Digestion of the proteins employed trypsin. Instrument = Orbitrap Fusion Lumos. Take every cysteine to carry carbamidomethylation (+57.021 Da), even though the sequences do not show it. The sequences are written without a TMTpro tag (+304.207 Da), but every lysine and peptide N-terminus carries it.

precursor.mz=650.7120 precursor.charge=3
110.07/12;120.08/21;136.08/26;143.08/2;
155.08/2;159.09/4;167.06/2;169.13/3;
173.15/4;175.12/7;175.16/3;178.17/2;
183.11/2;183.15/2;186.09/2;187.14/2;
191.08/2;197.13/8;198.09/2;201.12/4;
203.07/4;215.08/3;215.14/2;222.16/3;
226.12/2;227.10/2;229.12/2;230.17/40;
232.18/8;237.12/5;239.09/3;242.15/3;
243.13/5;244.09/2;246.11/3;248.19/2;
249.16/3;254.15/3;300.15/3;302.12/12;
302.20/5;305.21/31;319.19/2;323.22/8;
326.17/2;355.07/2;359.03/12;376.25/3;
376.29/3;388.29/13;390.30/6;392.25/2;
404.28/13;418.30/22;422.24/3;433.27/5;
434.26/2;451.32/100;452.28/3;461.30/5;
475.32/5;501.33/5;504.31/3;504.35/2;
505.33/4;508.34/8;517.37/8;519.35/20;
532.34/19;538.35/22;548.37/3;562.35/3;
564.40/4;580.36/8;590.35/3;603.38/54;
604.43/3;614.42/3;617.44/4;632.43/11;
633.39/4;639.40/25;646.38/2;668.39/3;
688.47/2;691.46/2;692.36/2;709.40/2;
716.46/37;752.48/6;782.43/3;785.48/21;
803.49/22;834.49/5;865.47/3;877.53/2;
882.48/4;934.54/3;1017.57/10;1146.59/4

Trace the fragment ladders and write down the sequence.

The neutral mass calculated from the precursor m/z 650.7120 and charge 3+ is 1949.114 Da.

y series read C-terminus first; origin at water plus a proton (19.018):
y1 451.32: +432.30 = K(+304.21)
y2 538.35: +87.03 = S
y3 639.40: +101.05 = T
y4 752.48: +113.08 = L/I
From the end of the y ladder to the whole peptide (MH+): 1197.64 = an open gap

For the b series, read from the N-terminus and start from a proton (1.007):
b1 404.28: +403.27 = V with the terminal +304.21
b2 461.30: +57.02 = G
b3 532.34: +71.04 = A
b4 603.38: +71.04 = A
b5 716.46: +113.08 = L/I
b6 803.49: +87.03 = S
b7 934.54: +131.05 = M

Between the cleavages of b 934.54 and y 752.48, by the precursor mass: 264.11 = possibly T + Y

What the steps support is VGAALSM<gap 264.11>LTSK; they leave the rest open. L is written for L/I.

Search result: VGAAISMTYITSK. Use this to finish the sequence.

264.11 = TY (calculated 264.111)
Whole peptide: calculated 1949.115 Da, measured 1949.114.

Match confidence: very strong, 99%
Assigned peaks: Y immonium 136.08, AA internal 143.08, IS-H2O internal 183.11, IT-CO internal 187.14, IT-H2O internal 197.13, IS internal 201.12, IT internal 215.14, whole tag 305.21, a1 376.29, b1 404.28, y1 451.32, b2 461.30, a3 504.35, b3 532.34, y2 538.35, b4 603.38, y3 639.40, a5 688.47, b5 716.46, y4 752.48, b6-H2O 785.48, b6 803.49, b7 934.54, b8-H2O 1017.57